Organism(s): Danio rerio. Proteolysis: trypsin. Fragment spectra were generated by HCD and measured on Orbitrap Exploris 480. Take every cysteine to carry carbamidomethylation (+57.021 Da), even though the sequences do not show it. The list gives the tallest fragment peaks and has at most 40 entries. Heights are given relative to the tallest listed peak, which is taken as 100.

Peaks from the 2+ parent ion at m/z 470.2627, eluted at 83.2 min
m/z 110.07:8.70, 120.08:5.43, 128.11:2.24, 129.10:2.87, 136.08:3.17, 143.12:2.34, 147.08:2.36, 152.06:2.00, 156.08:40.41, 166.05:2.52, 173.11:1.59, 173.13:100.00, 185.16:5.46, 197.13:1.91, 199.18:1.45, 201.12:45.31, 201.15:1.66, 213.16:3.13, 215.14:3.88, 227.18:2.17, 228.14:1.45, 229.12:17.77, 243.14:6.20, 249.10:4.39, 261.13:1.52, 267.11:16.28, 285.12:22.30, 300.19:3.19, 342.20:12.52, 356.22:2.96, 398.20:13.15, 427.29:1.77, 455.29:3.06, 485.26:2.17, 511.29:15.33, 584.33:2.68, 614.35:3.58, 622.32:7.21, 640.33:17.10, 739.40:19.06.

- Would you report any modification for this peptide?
  Nope.

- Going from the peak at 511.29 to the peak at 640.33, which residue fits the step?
  The two peaks differ by 129.04; this matches glutamate (E), residue mass 129.04.

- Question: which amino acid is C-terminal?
  Residue: histidine (H).

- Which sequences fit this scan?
  #1 SLVEIIEH, probability 99%

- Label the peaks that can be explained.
  110.07,imm. H
156.08,y1+
173.13,a2+
185.16,internal-LV-CO
199.18,internal-II-CO
201.12,b2+
213.16,internal-LV
215.14,internal-EI-CO
227.18,internal-II
229.12,internal-VE
243.14,internal-EI
267.11,y2-H2O+
285.12,y2+
300.19,b3+
342.20,internal-LVE
356.22,internal-EII
398.20,y3+
455.29,internal-LVEI
485.26,internal-EIIE
511.29,y4+
622.32,y5-H2O+
640.33,y5+
739.40,y6+